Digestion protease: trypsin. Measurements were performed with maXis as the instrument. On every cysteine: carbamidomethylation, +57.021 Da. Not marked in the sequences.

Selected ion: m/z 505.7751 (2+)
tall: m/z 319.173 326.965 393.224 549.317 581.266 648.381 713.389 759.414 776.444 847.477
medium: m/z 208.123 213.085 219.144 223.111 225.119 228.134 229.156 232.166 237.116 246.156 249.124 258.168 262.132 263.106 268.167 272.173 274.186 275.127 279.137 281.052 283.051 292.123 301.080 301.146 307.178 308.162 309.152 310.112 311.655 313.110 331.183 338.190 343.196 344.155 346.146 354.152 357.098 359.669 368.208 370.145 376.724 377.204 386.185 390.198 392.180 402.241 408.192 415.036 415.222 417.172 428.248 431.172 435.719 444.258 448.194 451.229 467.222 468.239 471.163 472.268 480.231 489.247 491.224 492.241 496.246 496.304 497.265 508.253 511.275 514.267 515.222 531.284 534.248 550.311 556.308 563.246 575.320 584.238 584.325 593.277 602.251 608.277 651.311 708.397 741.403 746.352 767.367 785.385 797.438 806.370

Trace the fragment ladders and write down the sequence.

Precursor m/z = 505.7751, charge = 2+, neutral mass = 1009.536 Da.

Start at 19.018 (water plus a proton) and follow the y series from the C-terminus:
y2 274.186: +255.168 = a gap consistent with R + V
y3 402.241: +128.055 = Q
y4 549.317: +147.076 = F
y5 648.381: +99.064 = V
y6 776.444: +128.063 = Q
y7 847.477: +71.033 = A
Taking the last y ion from MH+ leaves 163.07 = Y

That gives YAQVFQ[gap 255.168]; these steps do not settle the rest.

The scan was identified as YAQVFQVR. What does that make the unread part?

VR weighs 255.170, for the gap of 255.168.
Peptide mass: 1009.535 Da (calculated).

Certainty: 0.99
Peak assignments:
  648.381 y5
  549.317 y4
  847.477 y7
  759.414 y6-NH3
  776.444 y6
  402.241 y3
  274.186 y2
  497.265 precursor-NH3²⁺
  346.146 b3-NH3